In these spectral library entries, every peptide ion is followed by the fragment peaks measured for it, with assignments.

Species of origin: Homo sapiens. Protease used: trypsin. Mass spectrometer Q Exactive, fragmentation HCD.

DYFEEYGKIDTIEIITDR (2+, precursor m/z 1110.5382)
157.133:7
175.119:69 <y1>
185.128:8
186.123:21 <internal-GK>
226.118:6
242.150:35
249.123:11 <internal-FE-CO>
251.102:56 <a2>
256.128:8
259.092:17 <internal-EE>
268.164:7
277.118:57 <internal-FE>
279.097:77 <b2>
283.144:7 <internal-YF-CO>
285.192:10
290.145:6 <y2>
311.138:7 <internal-YF>
313.186:23
327.168:6
349.186:13 <internal-YGK>
360.199:17
374.167:6 <y3-NH3>
381.143:9
391.193:25 <y3>
398.276:7
406.160:37 <internal-FEE>
408.144:7
426.165:43 <b3>
428.196:9
440.181:6 <internal-YFE>
504.277:29 <y4>
527.211:9 <a4>
555.208:27 <b4>
569.225:7 <internal-YFEE>
572.292:6
617.360:29 <y5>
656.251:7 <a5>
658.874:6 <y11++>
671.346:27
684.249:21 <b5>
687.384:6 <y12++>
746.405:24 <y6>
768.917:7 <y13++>
859.483:13 <y7>
897.955:5 <y15++>
960.534:55 <y8>
971.491:9 <y16++>
1024.552:42
1075.561:86 <y9>
1145.515:11 <b9>
1184.551:7
1185.536:6
1188.646:92 <y10>
1260.538:6 <b10>
1316.742:27 <y11>
1344.536:7
1373.763:100 <y12>
1413.695:6
1536.824:58 <y13>
1542.826:9
1665.868:25 <y14>
1794.912:18 <y15>
1940.876:8
1941.905:9
ID confidence: 0.99